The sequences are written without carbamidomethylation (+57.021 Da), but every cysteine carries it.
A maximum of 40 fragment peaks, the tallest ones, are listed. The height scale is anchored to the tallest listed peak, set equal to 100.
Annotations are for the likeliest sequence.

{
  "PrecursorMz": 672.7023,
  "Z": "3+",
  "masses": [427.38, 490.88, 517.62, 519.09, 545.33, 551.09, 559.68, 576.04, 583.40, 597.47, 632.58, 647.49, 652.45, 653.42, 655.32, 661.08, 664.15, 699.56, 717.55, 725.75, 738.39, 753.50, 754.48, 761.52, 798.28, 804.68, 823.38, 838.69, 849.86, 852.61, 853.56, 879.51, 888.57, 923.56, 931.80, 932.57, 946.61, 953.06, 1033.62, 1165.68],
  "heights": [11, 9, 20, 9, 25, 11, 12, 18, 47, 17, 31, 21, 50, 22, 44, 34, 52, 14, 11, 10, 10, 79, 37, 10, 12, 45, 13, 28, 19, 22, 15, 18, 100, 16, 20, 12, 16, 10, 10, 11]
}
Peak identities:
mz,ion
652.45,y(6)
753.50,y(7) +T
852.61,y(8) +V
838.69,y(15)²⁺
559.68,y(15)³⁺
1033.62,b(9)
517.62,b(9)²⁺
632.58,b(11)²⁺ +MV
931.80,b(17)²⁺
653.42,y(6) isotope
754.48,y(7) isotope
853.56,y(8) isotope
Best hit: IQVEHPVTEMVTGIDLVK[+8.0142] (prob. 75%)
Measured neutral mass: 2015.085 Da

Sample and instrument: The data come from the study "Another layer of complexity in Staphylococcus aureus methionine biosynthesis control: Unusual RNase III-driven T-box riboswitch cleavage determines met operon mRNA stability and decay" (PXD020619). The sample was prepared from Staphylococcus aureus subsp. aureus str. Newman. Recorded for this sample: strain: Newman; material: cells; medium: chemically defined medium without methionine; treatment: methionine addition after methionine deprivation; dose: 10 mM methionine. Proteins were proteolysed with trypsin. Fragment masses are of low resolution, good to about 0.5 m/z.